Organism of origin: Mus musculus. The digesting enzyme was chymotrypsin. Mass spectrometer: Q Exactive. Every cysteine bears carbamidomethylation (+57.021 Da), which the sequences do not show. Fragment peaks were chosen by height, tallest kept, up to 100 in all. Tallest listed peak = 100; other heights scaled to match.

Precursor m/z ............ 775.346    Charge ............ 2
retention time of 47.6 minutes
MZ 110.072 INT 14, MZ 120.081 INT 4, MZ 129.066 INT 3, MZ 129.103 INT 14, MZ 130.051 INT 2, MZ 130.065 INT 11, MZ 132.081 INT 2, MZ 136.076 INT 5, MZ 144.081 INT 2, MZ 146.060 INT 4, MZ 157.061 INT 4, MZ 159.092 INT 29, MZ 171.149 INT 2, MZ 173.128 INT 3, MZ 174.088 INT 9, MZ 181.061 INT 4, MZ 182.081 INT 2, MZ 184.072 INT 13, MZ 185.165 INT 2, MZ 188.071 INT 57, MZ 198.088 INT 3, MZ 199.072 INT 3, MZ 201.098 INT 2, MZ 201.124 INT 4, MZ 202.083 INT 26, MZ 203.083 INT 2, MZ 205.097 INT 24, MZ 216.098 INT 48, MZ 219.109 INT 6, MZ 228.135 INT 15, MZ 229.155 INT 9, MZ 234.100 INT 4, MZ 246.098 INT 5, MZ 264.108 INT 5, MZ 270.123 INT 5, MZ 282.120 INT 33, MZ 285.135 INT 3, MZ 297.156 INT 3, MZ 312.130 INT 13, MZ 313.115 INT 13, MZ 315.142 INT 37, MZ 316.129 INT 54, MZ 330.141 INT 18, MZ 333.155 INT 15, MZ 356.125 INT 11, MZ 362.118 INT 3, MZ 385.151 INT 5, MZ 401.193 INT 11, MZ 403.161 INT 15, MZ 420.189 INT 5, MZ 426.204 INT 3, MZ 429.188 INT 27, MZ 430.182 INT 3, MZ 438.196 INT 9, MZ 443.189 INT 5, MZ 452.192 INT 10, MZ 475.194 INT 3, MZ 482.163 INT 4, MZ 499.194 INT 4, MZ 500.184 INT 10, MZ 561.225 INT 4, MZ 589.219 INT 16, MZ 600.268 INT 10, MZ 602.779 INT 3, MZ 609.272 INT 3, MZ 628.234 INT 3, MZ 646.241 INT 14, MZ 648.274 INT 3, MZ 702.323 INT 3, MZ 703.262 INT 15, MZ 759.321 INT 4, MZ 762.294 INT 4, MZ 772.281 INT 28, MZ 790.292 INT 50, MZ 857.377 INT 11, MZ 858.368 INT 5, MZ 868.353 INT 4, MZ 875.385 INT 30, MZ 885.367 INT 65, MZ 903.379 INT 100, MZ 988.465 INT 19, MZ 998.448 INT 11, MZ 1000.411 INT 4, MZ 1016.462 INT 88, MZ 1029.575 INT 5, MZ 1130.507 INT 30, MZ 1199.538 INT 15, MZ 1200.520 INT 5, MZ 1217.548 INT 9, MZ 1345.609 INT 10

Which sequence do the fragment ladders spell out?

At charge 2+, a precursor m/z of 775.346 gives a neutral mass of 1548.677 Da.

With water plus a proton (19.018) as the starting point, the y ladder from the C-terminus reads:
y1 205.097: +186.079 = W
y2 333.155: +128.058 = Q
y3 420.189: +87.034 = S
The last y ion falls 1129.50 short of MH+, which corresponds to a gap of unknown composition

b ladder as read from the N-terminus, with a proton (1.007) as the base:
b ion 282.120: +281.113 = a gap of unknown composition
b ion 429.188: +147.068 = F
b ion 589.219: +160.031 = C(+57.02)
b ion 646.241: +57.022 = G
b ion 703.262: +57.021 = G
b ion 790.292: +87.030 = S
b ion 903.379: +113.087 = L/I
b ion 1016.462: +113.083 = L/I
b ion 1130.507: +114.045 = N
b ion 1217.548: +87.041 = S
b ion 1345.609: +128.061 = Q
From the final b ion to the whole peptide (MH+ minus water): 186.07 = W

Result: (281.113 Da)FCGGSLLNSQW, incomplete where a mass is shown. Mass does not tell L from I, so L stands for either.

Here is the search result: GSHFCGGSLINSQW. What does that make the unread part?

281.113 Da is GSH, whose residues add up to 281.112.
The whole peptide comes to 1548.678 Da, against 1548.677 measured.

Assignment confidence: confident
Fragment annotation: 110.072 [immonium H], 120.081 [immonium F], 159.092 [immonium W], 173.128 [int SL-CO], 174.088 [int NS-CO], 184.072 [int NS-H2O], 198.088 [int SQ-H2O], 201.124 [int SL], 202.083 [int NS], 203.083 [int NS M+1], 205.097 [y1], 216.098 [int SQ], 228.135 [int IN], 264.108 [b3-H2O], 282.120 [b3], 285.135 [int HF], 312.130 [int NSQ-H2O], 316.129 [y2-NH3], 330.141 [int NSQ], 333.155 [y2], 401.193 [a4], 403.161 [y3-NH3], 420.189 [y3], 429.188 [b4], 443.189 [b9-H2O++], 452.192 [b9++], 561.225 [a5], 589.219 [b5], 600.268 [b12-H2O++], 609.272 [b12++], 628.234 [b6-H2O], 646.241 [b6], 703.262 [b7], 762.294 [a8], 772.281 [b8-H2O], 790.292 [b8], 875.385 [a9], 885.367 [b9-H2O], 903.379 [b9], 988.465 [a10], 998.448 [b10-H2O], 1016.462 [b10], 1130.507 [b11], 1200.520 [b12-NH3], 1217.548 [b12], 1345.609 [b13]